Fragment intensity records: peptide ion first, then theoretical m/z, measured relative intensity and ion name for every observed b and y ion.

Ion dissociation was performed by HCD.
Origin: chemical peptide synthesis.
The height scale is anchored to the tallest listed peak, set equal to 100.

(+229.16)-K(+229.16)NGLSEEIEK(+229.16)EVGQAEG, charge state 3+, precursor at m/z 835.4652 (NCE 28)
{276.119, 28} (y3)|{436.292, 39} (b4++)|{461.199, 22} (y5)|{479.808, 11} (b5++)|{544.329, 44} (b6++)|{560.267, 22} (y6)|{608.851, 89} (b7++)|{665.393, 78} (b8++)|{729.914, 61} (b9++)|{908.543, 44} (b10++)
{973.064, 78} (b11++)|{1022.598, 100} (b12++)|{1046.568, 22} (y8)|{1051.109, 44} (b13++)|{1115.138, 50} (b14++)|{1150.657, 11} (b15++)|{1175.611, 56} (y9)|{1288.695, 17} (y10)

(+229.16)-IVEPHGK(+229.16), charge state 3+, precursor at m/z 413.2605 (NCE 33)
{285.682, 50} (y3++)|{334.208, 31} (y4++)|{343.254, 16} (b1)|{376.276, 11} (y1)|{403.242, 6} (b5++)|{431.753, 2} (b6++)|{433.297, 100} (y2)|{442.323, 29} (b2)|{448.264, 1} (y6++)|{570.356, 21} (y3)
{571.365, 82} (b3)|{667.409, 5} (y4)|{668.418, 15} (b4)

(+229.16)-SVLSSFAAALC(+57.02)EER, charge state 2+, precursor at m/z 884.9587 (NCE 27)
{175.119, 90} (y1)|{304.162, 77} (y2)|{317.202, 73} (b1)|{416.271, 100} (b2)|{433.204, 9} (y3)|{529.355, 98} (b3)|{593.235, 15} (y4)|{616.387, 46} (b4)|{703.419, 22} (b5)|{706.319, 16} (y5)
{777.356, 20} (y6)|{848.393, 29} (y7)|{850.487, 20} (b6)|{919.430, 29} (y8)|{921.524, 37} (b7)|{992.561, 31} (b8)|{1063.599, 26} (b9)|{1066.499, 20} (y9)|{1153.531, 19} (y10)|{1176.683, 16} (b10)
{1240.563, 48} (y11)|{1353.647, 28} (y12)|{1452.715, 9} (y13)|{1465.756, 9} (b12)|{1594.798, 11} (b13)

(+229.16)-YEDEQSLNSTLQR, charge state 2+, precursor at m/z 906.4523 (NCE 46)
{175.119, 50} (y1)|{303.178, 9} (y2)|{393.234, 31} (b1)|{416.262, 9} (y3)|{517.309, 9} (y4)|{522.276, 29} (b2)|{604.341, 8} (y5)|{637.303, 100} (b3)|{718.384, 6} (y6)|{766.346, 50} (b4)
{831.468, 7} (y7)|{894.404, 39} (b5)|{918.500, 6} (y8)|{981.436, 35} (b6)|{1046.559, 8} (y9)|{1094.520, 5} (b7)|{1175.601, 13} (y10)|{1208.563, 5} (b8)|{1290.628, 3} (y11)|{1419.671, 3} (y12)

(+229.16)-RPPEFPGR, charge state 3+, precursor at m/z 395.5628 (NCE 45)
{165.100, 9} (y3++)|{175.119, 100} (y1)|{193.639, 6} (b1++)|{232.140, 23} (y2)|{242.166, 7} (b2++)|{290.692, 6} (b3++)|{329.193, 84} (y3)|{351.682, 4} (y6++)|{355.213, 50} (b4++)|{386.271, 9} (b1)
{400.208, 2} (y7++)|{428.748, 4} (b5++)|{476.262, 42} (y4)|{477.274, 11} (b6++)|{580.377, 1} (b3)|{605.304, 14} (y5)|{702.357, 23} (y6)|{709.419, 7} (b4)|{799.410, 14} (y7)|{856.488, 1} (b5)

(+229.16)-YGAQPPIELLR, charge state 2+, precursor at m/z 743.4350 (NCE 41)
{175.119, 95} (y1)|{288.203, 12} (y2)|{393.234, 19} (b1)|{401.287, 27} (y3)|{450.255, 27} (b2)|{521.292, 45} (b3)|{643.414, 5} (y5)|{649.351, 100} (b4)|{740.466, 9} (y6)|{746.403, 4} (b5)
{837.519, 37} (y7)|{956.540, 3} (b7)|{965.578, 4} (y8)|{1036.615, 4} (y9)|{1085.583, 8} (b8)|{1093.636, 17} (y10)|{1198.667, 1} (b9)|{1311.751, 7} (b10)

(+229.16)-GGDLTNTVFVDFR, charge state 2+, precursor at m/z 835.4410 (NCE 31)
{175.119, 8} (y1)|{287.192, 2} (b1)|{322.187, 100} (y2)|{344.213, 1} (b2)|{437.214, 2} (y3)|{459.240, 26} (b3)|{536.283, 1} (y4)|{572.324, 5} (b4)|{673.372, 4} (b5)|{683.351, 3} (y5)
{782.420, 1} (y6)|{787.415, 5} (b6)|{883.467, 2} (y7)|{888.462, 8} (b7)|{987.531, 11} (b8)|{997.510, 3} (y8)|{1098.558, 4} (y9)|{1134.599, 7} (b9)|{1211.642, 13} (y10)|{1233.668, 5} (b10)
{1348.695, 42} (b11)|{1383.690, 2} (y12)|{1495.763, 3} (b12)

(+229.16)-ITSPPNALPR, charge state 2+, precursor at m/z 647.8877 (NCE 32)
{175.119, 10} (y1)|{272.172, 18} (y2)|{343.254, 41} (b1)|{385.256, 3} (y3)|{444.302, 21} (b2)|{531.334, 36} (b3)|{667.389, 5} (y6)|{764.441, 46} (y7)|{839.482, 13} (b6)|{851.473, 29} (y8)
{910.520, 34} (b7)|{952.521, 100} (y9)|{1023.604, 37} (b8)

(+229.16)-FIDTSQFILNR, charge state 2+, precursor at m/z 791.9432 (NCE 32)
{175.119, 40} (y1)|{289.162, 9} (y2)|{377.239, 64} (b1)|{402.246, 11} (y3)|{490.323, 26} (b2)|{515.330, 7} (y4)|{605.350, 100} (b3)|{662.398, 9} (y5)|{706.397, 13} (b4)|{790.457, 5} (y6)
{793.429, 10} (b5)|{877.489, 11} (y7)|{921.488, 39} (b6)|{978.537, 90} (y8)|{1068.556, 38} (b7)|{1093.564, 34} (y9)|{1181.640, 23} (b8)|{1206.648, 40} (y10)|{1294.724, 11} (b9)|{1408.767, 15} (b10)

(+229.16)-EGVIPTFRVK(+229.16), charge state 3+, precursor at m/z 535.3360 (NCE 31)
{316.226, 2} (y3++)|{359.213, 13} (b1)|{376.276, 27} (y1)|{389.760, 5} (y4++)|{416.234, 5} (b2)|{475.344, 28} (y2)|{488.811, 10} (y6++)|{515.303, 36} (b3)|{545.353, 7} (y7++)|{565.332, 28} (b8++)
{594.887, 2} (y8++)|{614.866, 8} (b9++)|{623.398, 37} (y9++)|{628.387, 57} (b4)|{725.440, 100} (b5)|{826.487, 9} (b6)|{976.614, 14} (y6)|{1089.698, 2} (y7)

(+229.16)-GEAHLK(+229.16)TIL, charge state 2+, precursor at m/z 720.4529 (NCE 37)
{287.192, 11} (b1)|{416.234, 40} (b2)|{487.271, 28} (b3)|{547.840, 83} (b6++)|{598.364, 100} (b7++)|{624.330, 58} (b4)|{654.906, 72} (b8++)|{703.492, 41} (y4)|{737.414, 35} (b5)|{816.576, 28} (y5)
{953.635, 20} (y6)|{1024.672, 15} (y7)|{1153.714, 13} (y8)